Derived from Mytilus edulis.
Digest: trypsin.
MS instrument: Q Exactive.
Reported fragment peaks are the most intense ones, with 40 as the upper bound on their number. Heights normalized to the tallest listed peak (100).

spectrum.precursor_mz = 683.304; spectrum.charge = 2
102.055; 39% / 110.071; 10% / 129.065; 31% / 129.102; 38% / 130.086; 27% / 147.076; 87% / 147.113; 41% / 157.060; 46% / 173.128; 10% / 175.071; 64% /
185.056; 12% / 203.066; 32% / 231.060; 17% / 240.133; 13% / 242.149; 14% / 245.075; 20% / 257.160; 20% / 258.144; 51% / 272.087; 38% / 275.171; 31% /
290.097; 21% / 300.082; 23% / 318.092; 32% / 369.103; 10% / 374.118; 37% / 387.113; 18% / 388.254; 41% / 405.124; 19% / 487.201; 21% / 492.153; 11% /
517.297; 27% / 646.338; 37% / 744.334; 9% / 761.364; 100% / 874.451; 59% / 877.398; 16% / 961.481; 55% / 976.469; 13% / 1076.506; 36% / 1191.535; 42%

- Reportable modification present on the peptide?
  No, there is none to report.

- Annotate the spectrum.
  y1 (147.113), y2 (275.171), y3 (388.254), y4 (517.297), y5 (646.338), y6 (761.364), y7 (874.451), y8 (961.481), y9 (1076.506), y10 (1191.535), b2 (175.071), b3 (290.097), b4 (405.124), b5 (492.153), y1-H2O (129.102), y1-NH3 (130.086), y2-H2O (257.160), y2-NH3 (258.144), y6-NH3 (744.334), b2-H2O (157.060), b3-H2O (272.087), b4-H2O (387.113), a2 (147.076), internal SD-H2O (185.056), internal SD (203.066), internal DD (231.060), internal LQ (242.149), internal DE (245.075), internal SDD-H2O (300.082), internal SDD (318.092), internal DEE (374.118), internal LDEE (487.201), imm E (102.055)

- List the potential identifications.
  SSDDSLDEELQK
Match probability: 99%